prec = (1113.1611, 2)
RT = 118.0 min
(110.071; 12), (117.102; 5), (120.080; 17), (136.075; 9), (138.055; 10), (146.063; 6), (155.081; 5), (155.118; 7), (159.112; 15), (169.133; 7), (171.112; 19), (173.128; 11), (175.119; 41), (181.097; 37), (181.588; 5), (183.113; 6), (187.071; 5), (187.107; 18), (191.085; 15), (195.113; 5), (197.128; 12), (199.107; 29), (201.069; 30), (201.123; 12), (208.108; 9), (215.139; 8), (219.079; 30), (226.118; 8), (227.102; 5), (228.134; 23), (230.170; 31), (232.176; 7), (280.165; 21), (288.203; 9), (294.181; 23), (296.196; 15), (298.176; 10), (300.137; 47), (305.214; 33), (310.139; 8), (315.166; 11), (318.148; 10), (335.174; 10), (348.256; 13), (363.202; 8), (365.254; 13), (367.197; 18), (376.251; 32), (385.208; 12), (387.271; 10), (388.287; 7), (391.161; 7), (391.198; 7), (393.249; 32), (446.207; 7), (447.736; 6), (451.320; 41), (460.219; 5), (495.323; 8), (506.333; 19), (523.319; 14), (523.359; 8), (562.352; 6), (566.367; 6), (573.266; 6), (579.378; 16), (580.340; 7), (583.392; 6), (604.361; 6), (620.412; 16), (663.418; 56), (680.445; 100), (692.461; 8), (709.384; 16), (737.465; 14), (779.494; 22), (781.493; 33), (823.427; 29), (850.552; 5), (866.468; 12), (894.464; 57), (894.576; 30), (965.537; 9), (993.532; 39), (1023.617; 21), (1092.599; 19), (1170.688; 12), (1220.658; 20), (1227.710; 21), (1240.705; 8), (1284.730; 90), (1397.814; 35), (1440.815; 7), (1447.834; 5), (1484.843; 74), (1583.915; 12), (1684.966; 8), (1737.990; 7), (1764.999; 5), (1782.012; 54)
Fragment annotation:
451.320,y1
579.378,y2
692.461,y3
779.494,y4
376.251,b1
523.319,b2
580.340,b3
709.384,b4
823.427,b5
894.464,b6
993.532,b7
1092.599,b8
1220.658,b9
562.352,y2-17
348.256,a1
495.323,a2
866.468,a6
965.537,a7
120.080,imm F
305.214,cleaved tag
Peptide matches:
1) (tmtpro)-AFGENAVVQLISLQK(tmtpro) [99%]
Modifications: a TMTpro tag on the N-terminus and a TMTpro tag on K15; Elemental formula: C89[13C]14H171N21[15N]4O28; Monoisotopic mass: 2224.3076 Da; Mass error: -0.0 ppm; Share of listed intensity explained: 23%; Backbone bonds with an ion: 13 of 14; Source protein: von Willebrand factor A domain-containing protein 5A (Vwa5a, Q99KC8); Residues the ladder does not order: none

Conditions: This sample is of Mus musculus origin. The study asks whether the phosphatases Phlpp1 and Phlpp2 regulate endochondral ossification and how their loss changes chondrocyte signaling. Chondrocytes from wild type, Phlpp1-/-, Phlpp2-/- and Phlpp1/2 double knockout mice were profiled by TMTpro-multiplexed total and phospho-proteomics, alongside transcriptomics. The sample: material: chondrocytes; extract: total protein (unenriched); fraction: 07. Digest: trypsin. Measurements were performed with Orbitrap Fusion Lumos as the instrument.